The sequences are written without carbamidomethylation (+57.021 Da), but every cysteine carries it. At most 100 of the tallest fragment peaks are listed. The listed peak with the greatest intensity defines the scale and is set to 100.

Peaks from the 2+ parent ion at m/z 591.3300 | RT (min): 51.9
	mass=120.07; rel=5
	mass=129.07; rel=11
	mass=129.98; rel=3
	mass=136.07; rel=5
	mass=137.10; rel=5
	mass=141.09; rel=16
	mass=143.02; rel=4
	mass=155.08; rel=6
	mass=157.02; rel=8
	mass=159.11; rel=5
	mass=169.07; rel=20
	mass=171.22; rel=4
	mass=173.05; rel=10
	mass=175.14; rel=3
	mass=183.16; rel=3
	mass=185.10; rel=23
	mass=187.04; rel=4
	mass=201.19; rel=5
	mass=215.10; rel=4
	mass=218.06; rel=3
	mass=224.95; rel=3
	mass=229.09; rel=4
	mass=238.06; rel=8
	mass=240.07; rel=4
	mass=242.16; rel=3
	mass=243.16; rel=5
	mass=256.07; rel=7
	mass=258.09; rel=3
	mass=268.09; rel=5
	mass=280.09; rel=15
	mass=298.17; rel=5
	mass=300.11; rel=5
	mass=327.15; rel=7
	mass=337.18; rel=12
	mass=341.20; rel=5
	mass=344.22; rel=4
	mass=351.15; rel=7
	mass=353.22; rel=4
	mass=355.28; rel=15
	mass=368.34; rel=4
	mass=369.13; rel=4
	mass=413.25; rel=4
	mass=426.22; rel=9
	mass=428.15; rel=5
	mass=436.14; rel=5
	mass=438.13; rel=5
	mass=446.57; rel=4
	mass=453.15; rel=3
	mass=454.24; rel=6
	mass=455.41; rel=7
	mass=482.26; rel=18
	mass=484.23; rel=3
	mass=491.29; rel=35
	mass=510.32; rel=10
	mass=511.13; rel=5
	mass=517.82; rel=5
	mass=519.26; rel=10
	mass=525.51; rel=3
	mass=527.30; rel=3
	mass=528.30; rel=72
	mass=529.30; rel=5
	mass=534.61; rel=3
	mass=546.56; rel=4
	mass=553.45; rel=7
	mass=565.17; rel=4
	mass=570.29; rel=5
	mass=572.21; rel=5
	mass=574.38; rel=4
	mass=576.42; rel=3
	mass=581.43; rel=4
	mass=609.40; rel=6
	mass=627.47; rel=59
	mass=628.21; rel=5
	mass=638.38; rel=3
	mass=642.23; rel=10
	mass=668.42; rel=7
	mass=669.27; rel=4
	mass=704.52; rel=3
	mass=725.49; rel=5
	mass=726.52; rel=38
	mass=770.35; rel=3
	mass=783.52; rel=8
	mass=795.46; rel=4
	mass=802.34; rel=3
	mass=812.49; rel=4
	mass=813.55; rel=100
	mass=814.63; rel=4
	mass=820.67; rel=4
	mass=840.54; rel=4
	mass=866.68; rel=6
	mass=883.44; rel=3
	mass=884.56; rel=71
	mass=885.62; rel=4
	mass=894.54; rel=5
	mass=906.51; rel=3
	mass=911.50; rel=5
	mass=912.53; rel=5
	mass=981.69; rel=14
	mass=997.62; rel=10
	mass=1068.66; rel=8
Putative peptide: EAPASVVPFVR[Label:13C(6)15N(4)]
Match confidence: secure, 99%
Monoisotopic mass: 1180.6480 Da
Error: -2.1 ppm
Bond coverage: 7 of 10
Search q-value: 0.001
Protein match: Ubiquitin carboxyl-terminal hydrolase 39 (USP39, Q53GS9)
Location: 61-71
Precursor neutral mass: 1180.645 Da
Residues whose order the peaks leave open: E1-A2, P8-V10
Peak assignments: 813.55 -> y7, 528.30 -> y4, 884.56 -> y8, 627.47 -> y5, 726.52 -> y6, 491.29 -> y9²⁺, 185.10 -> y1, 280.09 -> b3-H2O, 981.69 -> y9, 997.62 -> b10, 173.05 -> a2, 510.32 -> y4-H2O, 351.15 -> b4-H2O, 120.07 -> imm F, 298.17 -> b3, 341.20 -> a4, 529.30 -> y4 iso1, 201.19 -> b2, 814.63 -> y7 iso1, 885.62 -> y8 iso1, 183.16 -> b2-H2O

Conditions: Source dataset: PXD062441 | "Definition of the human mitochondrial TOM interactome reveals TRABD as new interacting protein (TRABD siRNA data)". Sample organism: Homo sapiens. Conditions of this sample: strain: HEK293 Flp-In T-REx; material: whole cell lysate; medium: SILAC DMEM high glucose with 10% dialyzed FBS; time: 72 h after siRNA transfection; silac mix: TRABD siRNA versus non-targeting siRNA. Protein cleavage by trypsin. Spectra were recorded on Orbitrap Ascend using HCD fragmentation. Fragments were measured at unit resolution, so match them within 0.5 m/z.